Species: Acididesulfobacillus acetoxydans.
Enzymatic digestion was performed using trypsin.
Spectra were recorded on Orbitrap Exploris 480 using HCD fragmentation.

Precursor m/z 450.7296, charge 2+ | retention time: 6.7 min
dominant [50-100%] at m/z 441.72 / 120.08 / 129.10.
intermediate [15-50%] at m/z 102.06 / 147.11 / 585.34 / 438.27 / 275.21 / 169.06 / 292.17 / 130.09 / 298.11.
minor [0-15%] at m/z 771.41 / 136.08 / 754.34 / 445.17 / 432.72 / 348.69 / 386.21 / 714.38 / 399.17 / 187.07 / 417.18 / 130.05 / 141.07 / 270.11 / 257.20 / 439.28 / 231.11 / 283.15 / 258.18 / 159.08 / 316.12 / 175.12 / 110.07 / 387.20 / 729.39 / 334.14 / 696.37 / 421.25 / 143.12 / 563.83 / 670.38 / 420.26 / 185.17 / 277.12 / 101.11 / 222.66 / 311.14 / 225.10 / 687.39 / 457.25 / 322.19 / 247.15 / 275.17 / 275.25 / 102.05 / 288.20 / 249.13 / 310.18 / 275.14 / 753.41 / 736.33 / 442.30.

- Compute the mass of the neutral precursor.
  That works out to 899.445 Da: (m/z − 1.00728) × 2.

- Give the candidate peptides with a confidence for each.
  EGEFYKK
Confidence: very strong

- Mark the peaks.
  prec-H2O++ at 441.72, Imm-F at 120.08, y1-H2O at 129.10, a1 at 102.06, y1 at 147.11, y4 at 585.34, y3 at 438.27, y2 at 275.21, b2-H2O at 169.06, internal YK at 292.17, y1-NH3 at 130.09, b3-H2O at 298.11, y6 at 771.41, Imm-Y at 136.08, b6 at 754.34, b4-H2O at 445.17, y5-H2O++ at 348.69, y6++ at 386.21, y5 at 714.38, b2 at 187.07, y2-H2O at 257.20, internal FY-CO at 283.15, y2-NH3 at 258.18, a2 at 159.08, b3 at 316.12, internal GEF at 334.14, y5-H2O at 696.37, y3-NH3 at 421.25, y3-H2O at 420.26, internal EF at 277.12, Imm-K at 101.11, internal FY at 311.14, internal EF-CO at 249.13, b6-H2O at 736.33